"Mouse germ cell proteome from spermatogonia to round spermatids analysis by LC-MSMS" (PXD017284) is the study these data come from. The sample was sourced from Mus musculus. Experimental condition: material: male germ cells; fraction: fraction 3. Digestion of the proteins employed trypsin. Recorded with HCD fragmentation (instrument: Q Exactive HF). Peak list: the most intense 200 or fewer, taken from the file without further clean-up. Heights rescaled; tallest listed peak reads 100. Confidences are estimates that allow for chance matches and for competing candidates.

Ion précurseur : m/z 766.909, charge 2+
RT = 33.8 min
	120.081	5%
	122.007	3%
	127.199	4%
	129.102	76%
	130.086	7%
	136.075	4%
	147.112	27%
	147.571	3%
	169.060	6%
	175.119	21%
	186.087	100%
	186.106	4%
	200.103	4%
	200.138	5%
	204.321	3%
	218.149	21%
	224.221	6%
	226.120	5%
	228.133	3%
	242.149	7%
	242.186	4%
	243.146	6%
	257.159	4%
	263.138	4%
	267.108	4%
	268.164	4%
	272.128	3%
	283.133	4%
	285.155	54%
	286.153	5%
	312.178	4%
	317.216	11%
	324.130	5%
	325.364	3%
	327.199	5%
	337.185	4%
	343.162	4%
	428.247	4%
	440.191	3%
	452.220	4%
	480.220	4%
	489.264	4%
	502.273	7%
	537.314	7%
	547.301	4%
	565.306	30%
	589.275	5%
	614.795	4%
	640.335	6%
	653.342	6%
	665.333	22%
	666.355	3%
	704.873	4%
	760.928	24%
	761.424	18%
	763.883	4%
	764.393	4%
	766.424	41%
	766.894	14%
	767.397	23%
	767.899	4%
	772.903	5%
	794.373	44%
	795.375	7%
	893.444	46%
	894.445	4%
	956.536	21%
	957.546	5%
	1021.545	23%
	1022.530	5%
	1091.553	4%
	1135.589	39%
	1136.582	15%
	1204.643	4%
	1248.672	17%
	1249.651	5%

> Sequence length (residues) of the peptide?
Residue count: 13.

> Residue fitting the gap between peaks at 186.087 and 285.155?
For a gap of 99.068, the match is valine (V), with residue mass 99.068.

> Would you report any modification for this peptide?
No.

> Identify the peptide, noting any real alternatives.
ANVLNKVEYAQQR, 99%

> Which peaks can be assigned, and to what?
186.087 b2, 285.155 b3, 893.444 y7, 794.373 y6, 1135.589 y9, 1021.545 y8, 665.333 y5, 175.119 y1, 1248.672 y10, 795.375 y6 isotope, 502.273 y4, 243.146 NK internal, 169.060 b2-NH3, 200.138 LN-CO internal, 286.153 y2-NH3, 200.103 AQ internal, 257.159 a3, 894.445 y7 isotope, 136.075 Y immonium, 312.178 b6-NH3++, 228.133 LN internal

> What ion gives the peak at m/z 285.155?
The m/z 285.155 peak is b3, meaning the first 3 residues (ANV), charge 1+.

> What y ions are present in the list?
y1, y4, y5, y6, y7, y8, y9 and y10.